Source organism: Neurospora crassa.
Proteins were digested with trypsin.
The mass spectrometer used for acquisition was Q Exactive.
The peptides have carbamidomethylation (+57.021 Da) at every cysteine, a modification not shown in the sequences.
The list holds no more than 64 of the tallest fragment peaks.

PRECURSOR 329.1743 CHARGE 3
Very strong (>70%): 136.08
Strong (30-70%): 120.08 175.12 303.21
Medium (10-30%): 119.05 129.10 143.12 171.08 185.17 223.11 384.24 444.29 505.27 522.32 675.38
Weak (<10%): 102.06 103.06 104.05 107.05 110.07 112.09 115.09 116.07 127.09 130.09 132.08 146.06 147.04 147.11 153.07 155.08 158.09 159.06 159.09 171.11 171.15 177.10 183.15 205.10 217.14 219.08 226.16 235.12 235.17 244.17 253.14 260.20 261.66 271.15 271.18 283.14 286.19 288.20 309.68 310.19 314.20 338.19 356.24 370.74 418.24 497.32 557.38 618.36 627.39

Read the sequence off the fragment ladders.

A precursor at m/z 329.1743 with charge 3+ means a neutral mass of 984.501 Da.

y series, read from the C-terminus, starting from water plus a proton (19.018):
y1 175.12: +156.10 = R
y2 303.21: +128.09 = K
y3 418.24: +115.03 = D
y4 505.27: +87.03 = S
y5 618.36: +113.09 = L/I
y6 675.38: +57.02 = G
Step from the final y ion to the whole peptide (MH+): 310.13 = a gap that may be F + Y (this step gives no order)

Putting the steps together: [310.13 Da]GLSDKR. This is not a full sequence. L is written for L/I.

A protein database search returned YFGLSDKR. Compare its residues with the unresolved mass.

310.13 Da is YF, whose residues add up to 310.132.
The whole peptide comes to 984.503 Da, against 984.501 measured.

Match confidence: almost certain
Matched peaks: 112.09 imm. R-NH3, 120.08 imm. F, 136.08 imm. Y, 143.12 internal GL-CO, 158.09 y1-NH3, 171.11 internal GL, 175.12 y1, 177.10 internal FG-CO, 205.10 internal FG, 253.14 y4(2+), 283.14 a2, 286.19 y2-NH3, 303.21 y2, 309.68 y5(2+), 338.19 y6(2+), 418.24 y3, 505.27 y4, 618.36 y5, 675.38 y6